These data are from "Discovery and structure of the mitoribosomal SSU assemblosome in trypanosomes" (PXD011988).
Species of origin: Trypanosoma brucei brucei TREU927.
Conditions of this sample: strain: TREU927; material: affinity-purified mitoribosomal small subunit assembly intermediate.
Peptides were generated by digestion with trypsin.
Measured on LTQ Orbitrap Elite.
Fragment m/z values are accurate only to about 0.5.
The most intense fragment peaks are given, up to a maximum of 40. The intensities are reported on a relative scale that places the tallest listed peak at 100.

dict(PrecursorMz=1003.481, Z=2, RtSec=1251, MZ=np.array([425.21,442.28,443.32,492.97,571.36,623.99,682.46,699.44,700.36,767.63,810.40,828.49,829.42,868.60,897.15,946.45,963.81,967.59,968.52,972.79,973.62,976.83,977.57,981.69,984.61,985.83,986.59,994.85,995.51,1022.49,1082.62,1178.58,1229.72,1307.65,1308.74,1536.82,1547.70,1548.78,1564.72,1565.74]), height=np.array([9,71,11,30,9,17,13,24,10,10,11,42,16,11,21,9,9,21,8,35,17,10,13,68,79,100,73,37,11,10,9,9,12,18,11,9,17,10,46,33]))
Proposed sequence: NVGTTGTEFDREQEPIGR
Certainty: 99%
Next best: -
Modified residues: none
Calculated monoisotopic mass: 2004.9501 Da
Cleavages seen: 10 of 17
Species: Trypanosoma brucei
Measured neutral mass: 2004.947 Da
Order taken from the database: G6-E8, F9-D10, P15-R18
Peak annotations: 425.21: y4-NH3; 442.28: y4; 443.32: y4 isotope; 571.36: y5; 623.99: y10++; 682.46: y6-NH3; 699.44: y6; 700.36: y6 isotope; 767.63: y13++; 810.40: y7-H2O; 828.49: y7; 829.42: y7 isotope; 868.60: y15++; 897.15: y16++; 946.45: y17++; 967.59: y8-NH3; 968.52: y8-NH3 isotope; 984.61: y8; 994.85: prec-H2O++; 1022.49: b10; 1082.62: y9-NH3; 1178.58: b11; 1229.72: y10-NH3; 1307.65: b12; 1308.74: b12 isotope; 1547.70: b14-NH3; 1548.78: b14-NH3 isotope; 1564.72: b14; 1565.74: b14 isotope